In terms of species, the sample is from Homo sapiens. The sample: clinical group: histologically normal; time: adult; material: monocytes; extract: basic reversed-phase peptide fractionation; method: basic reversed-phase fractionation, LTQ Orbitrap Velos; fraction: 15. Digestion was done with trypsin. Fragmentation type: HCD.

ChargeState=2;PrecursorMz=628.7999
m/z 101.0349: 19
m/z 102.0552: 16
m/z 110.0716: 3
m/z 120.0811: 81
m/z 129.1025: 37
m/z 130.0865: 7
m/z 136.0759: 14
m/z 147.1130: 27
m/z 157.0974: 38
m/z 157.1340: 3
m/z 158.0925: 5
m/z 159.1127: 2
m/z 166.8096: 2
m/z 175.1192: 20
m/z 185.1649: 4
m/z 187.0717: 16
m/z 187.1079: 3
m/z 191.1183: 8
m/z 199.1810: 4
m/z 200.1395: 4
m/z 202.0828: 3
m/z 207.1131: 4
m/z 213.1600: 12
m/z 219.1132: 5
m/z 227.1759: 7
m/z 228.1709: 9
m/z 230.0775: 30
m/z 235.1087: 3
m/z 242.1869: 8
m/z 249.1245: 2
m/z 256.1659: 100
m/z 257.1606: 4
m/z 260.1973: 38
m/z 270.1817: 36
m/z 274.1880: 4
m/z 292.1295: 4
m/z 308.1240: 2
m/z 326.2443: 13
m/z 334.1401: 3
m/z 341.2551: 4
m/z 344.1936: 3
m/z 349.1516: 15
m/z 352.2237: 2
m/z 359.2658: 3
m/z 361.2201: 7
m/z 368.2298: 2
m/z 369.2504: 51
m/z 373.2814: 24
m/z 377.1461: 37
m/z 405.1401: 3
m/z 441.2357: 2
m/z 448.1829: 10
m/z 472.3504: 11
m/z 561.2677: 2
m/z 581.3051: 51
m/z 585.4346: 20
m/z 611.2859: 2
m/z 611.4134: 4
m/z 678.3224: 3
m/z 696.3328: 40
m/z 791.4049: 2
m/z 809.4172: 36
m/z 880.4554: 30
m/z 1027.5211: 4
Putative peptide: (carb)-GEFAIDGYSVR
Match confidence: 0.99
Runners-up: n/a
Elemental formula: C55H81N15O19; Calculated monoisotopic mass: 1255.5833 Da; Intensity explained: 47%; Source protein: Src kinase-associated phosphoprotein 2 (SKAP2, O75563); Species: Homo sapiens; Observed mass: 1255.585 Da
Peaks accounted for:
m/z 101.0349: 19 = b_1
m/z 102.0552: 16 = immonium E
m/z 110.0716: 3 = ?
m/z 120.0811: 81 = immonium F
m/z 129.1025: 37 = ?
m/z 130.0865: 7 = ?
m/z 136.0759: 14 = immonium Y
m/z 147.1130: 27 = ?
m/z 157.0974: 38 = ?
m/z 157.1340: 3 = ?
m/z 158.0925: 5 = y_1-NH3
m/z 159.1127: 2 = int(SV-CO)
m/z 166.8096: 2 = ?
m/z 175.1192: 20 = y_1
m/z 185.1649: 4 = ?
m/z 187.0717: 16 = ?
m/z 187.1079: 3 = int(SV)
m/z 191.1183: 8 = int(FA-CO)
m/z 199.1810: 4 = ?
m/z 200.1395: 4 = ?
m/z 202.0828: 3 = a_2
m/z 207.1131: 4 = ?
m/z 213.1600: 12 = ?
m/z 219.1132: 5 = int(FA)
m/z 227.1759: 7 = ?
m/z 228.1709: 9 = ?
m/z 230.0775: 30 = b_2
m/z 235.1087: 3 = ?
m/z 242.1869: 8 = ?
m/z 249.1245: 2 = ?
m/z 256.1659: 100 = ?
m/z 257.1606: 4 = y_2-NH3
m/z 260.1973: 38 = ?
m/z 270.1817: 36 = ?
m/z 274.1880: 4 = y_2
m/z 292.1295: 4 = ?
m/z 308.1240: 2 = int(GYS)
m/z 326.2443: 13 = ?
m/z 334.1401: 3 = ?
m/z 341.2551: 4 = ?
m/z 344.1936: 3 = y_3-NH3
m/z 349.1516: 15 = a_3
m/z 352.2237: 2 = ?
m/z 359.2658: 3 = ?
m/z 361.2201: 7 = y_3
m/z 368.2298: 2 = ?
m/z 369.2504: 51 = ?
m/z 373.2814: 24 = ?
m/z 377.1461: 37 = b_3
m/z 405.1401: 3 = ?
m/z 441.2357: 2 = ?
m/z 448.1829: 10 = b_4
m/z 472.3504: 11 = ?
m/z 561.2677: 2 = b_5
m/z 581.3051: 51 = y_5
m/z 585.4346: 20 = ?
m/z 611.2859: 2 = ?
m/z 611.4134: 4 = ?
m/z 678.3224: 3 = y_6-H2O
m/z 696.3328: 40 = y_6
m/z 791.4049: 2 = y_7-H2O
m/z 809.4172: 36 = y_7
m/z 880.4554: 30 = y_8
m/z 1027.5211: 4 = y_9